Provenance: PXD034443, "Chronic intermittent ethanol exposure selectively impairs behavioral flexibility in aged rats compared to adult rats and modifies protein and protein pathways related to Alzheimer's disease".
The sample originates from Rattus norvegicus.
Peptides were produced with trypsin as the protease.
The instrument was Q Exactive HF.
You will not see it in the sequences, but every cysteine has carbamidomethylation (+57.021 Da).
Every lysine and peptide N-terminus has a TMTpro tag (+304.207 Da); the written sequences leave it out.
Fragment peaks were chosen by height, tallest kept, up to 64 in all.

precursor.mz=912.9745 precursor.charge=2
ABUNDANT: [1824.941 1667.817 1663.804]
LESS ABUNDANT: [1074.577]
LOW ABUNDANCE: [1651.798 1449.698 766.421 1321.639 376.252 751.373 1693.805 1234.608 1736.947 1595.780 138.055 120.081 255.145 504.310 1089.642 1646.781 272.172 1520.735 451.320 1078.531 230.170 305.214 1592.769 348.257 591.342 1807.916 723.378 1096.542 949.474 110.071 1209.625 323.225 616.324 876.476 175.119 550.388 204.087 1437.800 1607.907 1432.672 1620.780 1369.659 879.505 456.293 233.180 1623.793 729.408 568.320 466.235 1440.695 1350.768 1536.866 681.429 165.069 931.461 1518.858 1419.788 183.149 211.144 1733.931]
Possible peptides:
  AQSCPTFLCALPR (99%)
Modifications: only the fixed ones | Molecular formula: C73[13C]7H130N20[15N]2O22S2 | Monoisotopic mass: 1823.9347 Da | Precursor mass error: -0.1 ppm | Protein: ATP synthase mitochondrial F1 complex assembly factor 1 (Predicted), isoform CRA_a (Atpaf1, A6JZ48) | Residues: 211-223 | Stretches of unproven order: P5-T6
Identified fragments:
F immonium: 120.081
y1+: 175.119
y2-NH3+: 255.145
y2+: 272.172
whole tag: 305.214
a1+: 348.257
b1+: 376.252
y4+: 456.293
b2+: 504.310
b3+: 591.342
y5+: 616.324
a4+: 723.378
y6+: 729.408
b4+: 751.373
y7+: 876.476
b6-H2O+: 931.461
b6+: 949.474
y9+: 1074.577
b7-H2O+: 1078.531
b7+: 1096.542
b8+: 1209.625
y10+: 1234.608
y11+: 1321.639
b9+: 1369.659
y12-NH3+: 1432.672
b10+: 1440.695
y12+: 1449.698
prec+: 1824.941